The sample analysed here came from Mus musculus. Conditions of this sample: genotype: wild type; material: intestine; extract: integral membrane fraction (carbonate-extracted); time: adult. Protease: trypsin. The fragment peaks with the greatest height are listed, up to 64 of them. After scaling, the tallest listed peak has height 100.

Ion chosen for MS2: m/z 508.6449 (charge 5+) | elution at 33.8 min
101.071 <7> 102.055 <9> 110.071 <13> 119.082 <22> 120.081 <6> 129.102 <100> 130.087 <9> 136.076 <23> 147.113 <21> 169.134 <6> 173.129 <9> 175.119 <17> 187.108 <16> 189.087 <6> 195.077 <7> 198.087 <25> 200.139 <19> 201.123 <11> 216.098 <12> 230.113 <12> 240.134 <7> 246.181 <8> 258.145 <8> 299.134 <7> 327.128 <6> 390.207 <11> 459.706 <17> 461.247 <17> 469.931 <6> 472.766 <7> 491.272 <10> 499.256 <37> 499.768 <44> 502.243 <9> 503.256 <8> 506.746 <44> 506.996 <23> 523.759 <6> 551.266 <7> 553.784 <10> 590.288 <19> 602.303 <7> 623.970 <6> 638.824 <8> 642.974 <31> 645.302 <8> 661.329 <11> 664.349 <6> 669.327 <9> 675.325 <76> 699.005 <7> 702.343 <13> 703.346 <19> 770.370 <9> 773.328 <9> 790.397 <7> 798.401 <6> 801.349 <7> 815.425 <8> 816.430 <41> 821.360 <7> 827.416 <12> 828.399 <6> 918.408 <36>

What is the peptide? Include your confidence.
* TQGSAAPGSKDHLNEKPC(cam)AEAGSAR - very strong

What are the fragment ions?
175.119 y1; 390.207 y4; 461.247 y5; 590.288 y6; 661.329 y7; 821.360 y8; 918.408 y9; 459.706 y9^2+; 523.759 y10^2+; 645.302 y12^2+; 770.370 y14^2+; 623.970 y17^3+; 642.974 y18^3+; 675.325 y19^3+; 699.005 y20^3+; 230.113 b2; 198.087 internal GSA-H2O; 216.098 internal GSA; 240.134 internal AAP; 101.071 imm Q; 102.055 imm E; 110.071 imm H

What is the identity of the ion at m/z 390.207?
The peak at m/z 390.207 is the ion y4, which here means the last 4 residues (GSAR), charge 1+.

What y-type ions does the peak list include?
y1, y4, y5, y6, y7, y8, y9, y10, y12, y14, y17, y18, y19 and y20.

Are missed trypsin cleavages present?
Cleavage was missed after K10, for a total of 1.